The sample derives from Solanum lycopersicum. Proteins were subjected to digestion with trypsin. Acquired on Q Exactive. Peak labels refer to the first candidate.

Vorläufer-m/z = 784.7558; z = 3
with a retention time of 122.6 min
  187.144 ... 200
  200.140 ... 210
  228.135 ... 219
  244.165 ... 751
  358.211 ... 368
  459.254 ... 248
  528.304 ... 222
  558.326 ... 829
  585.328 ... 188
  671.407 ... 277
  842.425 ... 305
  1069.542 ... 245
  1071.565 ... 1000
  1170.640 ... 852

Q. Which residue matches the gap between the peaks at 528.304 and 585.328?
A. Gap of 57.024 observed, consistent with residue mass 57.021 for glycine (G).

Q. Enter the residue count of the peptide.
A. The peptide has 22 residues.

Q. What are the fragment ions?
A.
1071.565: y(10)
1170.640: y(11)
558.326: y(5)
244.165: y(2)
358.211: y(3)
842.425: b(8)
671.407: y(6)
459.254: y(4)
1069.542: b(10)
528.304: b(5)
228.135: int(QV)
200.140: int(QV-CO)
187.144: a(2)
585.328: b(6)

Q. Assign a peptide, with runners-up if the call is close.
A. LTAEIGEQVQIVGDDLLVTNPK
Certainty: 0.90
Not ruled out: none